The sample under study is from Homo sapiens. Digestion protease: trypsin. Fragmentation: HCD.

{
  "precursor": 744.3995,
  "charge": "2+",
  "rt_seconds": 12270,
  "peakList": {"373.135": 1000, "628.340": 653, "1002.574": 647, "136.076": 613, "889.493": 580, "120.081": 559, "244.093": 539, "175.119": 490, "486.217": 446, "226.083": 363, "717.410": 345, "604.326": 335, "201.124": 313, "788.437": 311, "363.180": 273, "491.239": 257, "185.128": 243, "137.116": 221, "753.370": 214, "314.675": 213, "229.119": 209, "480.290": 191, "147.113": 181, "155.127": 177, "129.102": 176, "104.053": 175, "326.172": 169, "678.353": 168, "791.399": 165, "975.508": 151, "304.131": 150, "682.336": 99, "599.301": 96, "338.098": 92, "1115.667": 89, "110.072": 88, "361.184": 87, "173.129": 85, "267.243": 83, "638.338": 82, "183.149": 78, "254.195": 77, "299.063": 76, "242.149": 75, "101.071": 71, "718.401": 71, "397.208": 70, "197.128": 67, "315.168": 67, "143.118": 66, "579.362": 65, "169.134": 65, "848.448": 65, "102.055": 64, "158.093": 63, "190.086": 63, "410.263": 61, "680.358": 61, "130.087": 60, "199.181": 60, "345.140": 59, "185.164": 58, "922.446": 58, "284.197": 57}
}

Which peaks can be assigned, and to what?
y1 +R at 175.119, y3 +GM at 363.180, y4 +Q at 491.239, y5 +I at 604.326, y6 +I at 717.410, y7 +A at 788.437, y8 +T at 889.493, y9 +L at 1002.574, y10 +I at 1115.667, b2 +(+42.01)-SN at 244.093, b3 +E at 373.135, b4 +I at 486.217, b5 +L at 599.301, y1-NH3 at 158.093, b2-H2O at 226.083, b6-H2O at 682.336, b7-H2O at 753.370, a1 at 102.055, a3 at 345.140, internal AI at 185.128, internal IQ at 242.149, Imm-Q at 101.071, Imm-M at 104.053

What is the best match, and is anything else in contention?
(+42.01)-SNEILTAIIQGMR
How sure: almost certain, 99%

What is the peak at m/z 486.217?
m/z 486.217 corresponds to b4, i.e. the first 4 residues (SNEI), charge 1+.

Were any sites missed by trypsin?
The peptide contains none.

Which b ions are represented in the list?
b2, b3, b4 and b5.

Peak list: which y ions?
y1, y3, y4, y5, y6, y7, y8, y9 and y10.